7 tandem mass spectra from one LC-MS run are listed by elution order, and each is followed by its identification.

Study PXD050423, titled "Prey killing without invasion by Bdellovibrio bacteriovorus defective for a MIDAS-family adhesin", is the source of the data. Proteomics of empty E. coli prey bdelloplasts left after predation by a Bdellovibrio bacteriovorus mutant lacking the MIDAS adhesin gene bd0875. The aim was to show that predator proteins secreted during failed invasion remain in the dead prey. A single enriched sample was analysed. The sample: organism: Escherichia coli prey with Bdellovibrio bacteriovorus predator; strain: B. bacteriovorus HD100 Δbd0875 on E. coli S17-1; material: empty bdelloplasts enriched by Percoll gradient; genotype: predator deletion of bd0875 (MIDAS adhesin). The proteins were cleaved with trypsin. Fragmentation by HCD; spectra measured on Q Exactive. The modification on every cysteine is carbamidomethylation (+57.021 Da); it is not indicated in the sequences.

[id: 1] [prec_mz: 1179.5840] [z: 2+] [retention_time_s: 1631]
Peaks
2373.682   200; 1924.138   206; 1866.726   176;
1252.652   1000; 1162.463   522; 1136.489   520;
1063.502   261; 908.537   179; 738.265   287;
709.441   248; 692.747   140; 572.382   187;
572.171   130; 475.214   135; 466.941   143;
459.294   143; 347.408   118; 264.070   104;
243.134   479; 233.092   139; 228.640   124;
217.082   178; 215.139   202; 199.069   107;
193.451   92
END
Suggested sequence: ELYSEEAVNGETQQAHLQAIK
Confidence: fairly confident, 90%
Chemical formula: C101H160N28O37
Bonds covered: 5 of 20
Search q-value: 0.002
Observed mass: 2357.153 Da
Order not fixed by the main ion series: E1-L2, Y3-Q13, Q14-A15, Q18-K21
Peak assignments: 243.134 b2, 709.441 y6, 215.139 a2, 572.382 y5, 908.537 y8, 459.294 y4, 475.214 b4-H2O

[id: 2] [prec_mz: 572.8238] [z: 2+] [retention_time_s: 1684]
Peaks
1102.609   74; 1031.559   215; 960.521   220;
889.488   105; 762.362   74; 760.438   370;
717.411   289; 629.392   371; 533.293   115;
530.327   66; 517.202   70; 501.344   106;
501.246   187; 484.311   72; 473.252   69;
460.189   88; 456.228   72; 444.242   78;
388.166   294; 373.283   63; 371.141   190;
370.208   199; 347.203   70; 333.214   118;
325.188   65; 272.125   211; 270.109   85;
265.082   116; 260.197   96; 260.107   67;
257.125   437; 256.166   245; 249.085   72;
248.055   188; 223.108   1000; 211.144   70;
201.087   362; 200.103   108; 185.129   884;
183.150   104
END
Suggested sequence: IAAEMGAQIIK
Confidence: confident, 99%
Chemical formula: C50H89N13O15S
Bonds covered: 8 of 10
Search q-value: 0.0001
Observed mass: 1143.633 Da
Order not fixed by the main ion series: G6-A7, I10-K11
Peak assignments: 185.129 b2, 257.125 internal GAQ, 629.392 y6, 760.438 y7, 388.166 internal MGAQ, 256.166 b3, 960.521 y9, 1031.559 y10, 272.125 internal AAE, 370.208 internal GAQI, 501.344 y4, 889.488 y8, 260.197 y2, 484.311 y4-NH3, 260.107 internal MGA, 373.283 y3

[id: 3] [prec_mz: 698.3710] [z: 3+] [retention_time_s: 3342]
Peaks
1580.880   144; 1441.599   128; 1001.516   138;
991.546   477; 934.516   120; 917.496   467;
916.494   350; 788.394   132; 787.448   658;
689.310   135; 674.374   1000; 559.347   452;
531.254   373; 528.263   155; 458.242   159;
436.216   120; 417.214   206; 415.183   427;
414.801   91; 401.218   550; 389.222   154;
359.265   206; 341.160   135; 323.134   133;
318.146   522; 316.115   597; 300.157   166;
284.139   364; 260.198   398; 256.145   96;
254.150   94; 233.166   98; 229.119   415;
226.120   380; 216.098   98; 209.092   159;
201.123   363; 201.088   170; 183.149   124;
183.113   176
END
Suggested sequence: LDNKPGYVNTGFIDAEVLK
Confidence: confident, 99%
Chemical formula: C95H149N23O30
Bonds covered: 10 of 18
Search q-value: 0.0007
Observed mass: 2092.091 Da
Order not fixed by the main ion series: L1-D2, N3-Y7, V8-N9, A15-E16, L18-K19
Peak assignments: 674.374 y6, 787.448 y7, 316.115 internal DAE, 318.146 internal PGY, 991.546 y9, 917.496 y8-NH3, 559.347 y5, 415.183 internal DAEV, 229.119 b2, 260.198 y2, 531.254 internal PGYVN, 201.123 a2, 359.265 y3, 417.214 internal PGYV, 201.088 internal AE, 300.157 internal IDA, 1001.516 b9, 788.394 b7, 934.516 y8, 216.098 internal NT

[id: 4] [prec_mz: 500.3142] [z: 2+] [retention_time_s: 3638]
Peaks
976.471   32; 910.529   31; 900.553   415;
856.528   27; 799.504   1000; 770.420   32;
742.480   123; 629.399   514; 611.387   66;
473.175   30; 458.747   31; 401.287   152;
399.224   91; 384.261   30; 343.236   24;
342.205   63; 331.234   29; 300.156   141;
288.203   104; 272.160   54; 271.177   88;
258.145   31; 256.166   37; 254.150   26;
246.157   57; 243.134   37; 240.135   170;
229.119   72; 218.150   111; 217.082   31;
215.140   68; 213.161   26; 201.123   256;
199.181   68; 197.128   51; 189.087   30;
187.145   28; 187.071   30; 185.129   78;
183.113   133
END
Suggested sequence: VTGLEVLLR
Confidence: confident, 99%
Chemical formula: C45H82N12O13
Bonds covered: 6 of 8
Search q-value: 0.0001
Observed mass: 998.614 Da
Order not fixed by the main ion series: E5-V6, L8-R9
Peak assignments: 799.504 y7, 629.399 y5, 900.553 y8, 201.123 b2, 240.135 b3-H2O, 401.287 y3, 300.156 internal GLE, 183.113 b2-H2O, 742.480 y6, 288.203 y2, 399.224 internal GLEV, 271.177 y2-NH3, 229.119 internal EV, 215.140 internal LE-CO, 611.387 y5-H2O, 342.205 internal LEV, 272.160 internal TGL, 243.134 internal LE, 258.145 b3, 384.261 y3-NH3, 213.161 internal VL, 254.150 internal TGL-H2O

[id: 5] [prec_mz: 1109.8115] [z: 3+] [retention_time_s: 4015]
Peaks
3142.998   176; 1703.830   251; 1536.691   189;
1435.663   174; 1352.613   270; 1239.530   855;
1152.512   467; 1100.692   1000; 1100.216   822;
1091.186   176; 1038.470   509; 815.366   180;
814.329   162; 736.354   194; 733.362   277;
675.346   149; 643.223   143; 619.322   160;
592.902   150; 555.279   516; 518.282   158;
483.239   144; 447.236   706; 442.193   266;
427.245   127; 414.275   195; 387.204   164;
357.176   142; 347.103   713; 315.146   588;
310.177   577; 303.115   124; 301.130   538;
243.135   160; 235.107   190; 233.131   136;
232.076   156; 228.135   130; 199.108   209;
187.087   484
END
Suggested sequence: AGWCADYNEPTSFLNTM(ox)LSNSSMNTAHYK picked at isotope +1
Confidence: fairly confident, 90%
Chemical formula: C142H208N38O49S3
Bonds covered: 7 of 28
Observed mass: 3326.413 Da (M+1 peak)
Order not fixed by the main ion series: A1-W3, C4-S19, S21-M23, T25-A26, Y28-K29
Peak assignments: 347.103 internal CAD, 447.236 y3, 315.146 b3, 310.177 y2, 1038.470 y9, 1152.512 y10, 733.362 y6, 442.193 internal NEPT, 1435.663 y13-CH4SO, 619.322 y5, 643.223 b6-H2O

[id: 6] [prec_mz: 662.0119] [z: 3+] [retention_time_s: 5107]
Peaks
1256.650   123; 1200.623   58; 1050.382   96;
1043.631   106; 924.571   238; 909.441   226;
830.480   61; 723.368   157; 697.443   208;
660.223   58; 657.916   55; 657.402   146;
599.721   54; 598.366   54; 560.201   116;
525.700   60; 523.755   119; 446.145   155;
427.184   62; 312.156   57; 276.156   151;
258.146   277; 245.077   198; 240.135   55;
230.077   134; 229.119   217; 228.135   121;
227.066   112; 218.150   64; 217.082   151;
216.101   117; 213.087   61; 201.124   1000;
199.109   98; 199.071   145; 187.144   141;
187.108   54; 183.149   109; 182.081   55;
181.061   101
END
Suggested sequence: DIDTIGIPIHWGYEGVAK
Confidence: fairly confident, 90%
Chemical formula: C92H138N22O27
Bonds covered: 6 of 17
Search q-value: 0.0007
Observed mass: 1983.014 Da
Order not fixed by the main ion series: D1-I2, D3-I7, P8-I9, G12-V16, A17-K18
Peak assignments: 201.124 a2, 909.441 y8, 229.119 b2, 723.368 y7, 1256.650 y11, 228.135 internal GVA, 523.755 y9 2+, 218.150 y2, 427.184 b4-H2O

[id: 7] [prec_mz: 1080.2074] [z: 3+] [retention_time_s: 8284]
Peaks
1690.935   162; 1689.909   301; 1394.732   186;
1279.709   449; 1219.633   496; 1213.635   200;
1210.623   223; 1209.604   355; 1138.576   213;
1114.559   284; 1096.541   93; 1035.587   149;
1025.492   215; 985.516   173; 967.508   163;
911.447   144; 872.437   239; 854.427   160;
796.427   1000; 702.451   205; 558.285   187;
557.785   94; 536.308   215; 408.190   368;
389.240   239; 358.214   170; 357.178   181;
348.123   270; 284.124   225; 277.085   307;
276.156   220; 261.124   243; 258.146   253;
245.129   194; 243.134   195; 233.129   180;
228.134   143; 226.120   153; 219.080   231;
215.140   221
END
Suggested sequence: ELGTKDDLLEVAM(ox)ELENIALNDPYFIEK
Confidence: fairly confident, 90%
Chemical formula: C144H228N32O50S
Bonds covered: 13 of 27
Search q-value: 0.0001
Observed mass: 3237.600 Da
Order not fixed by the main ion series: E1-L2, G3-L8, A12-I18, P23-Y24, E27-K28
Peak assignments: 796.427 y6, 408.190 internal PYF, 1209.604 y10, 277.085 internal M(ox)E, 1114.559 b10, 348.123 internal AM(ox)E, 258.146 y2-H2O, 261.124 internal PY, 389.240 y3, 872.437 b8, 219.080 internal AM(ox), 215.140 a2, 276.156 y2, 536.308 y4, 1025.492 y8, 1138.576 y9, 1213.635 b11, 243.134 b2, 357.178 internal LEN, 233.129 internal PY-CO, 985.516 b9, 967.508 b9-H2O, 854.427 b8-H2O, 911.447 y7, 228.134 internal NI, 557.785 b10 2+, 1096.541 b10-H2O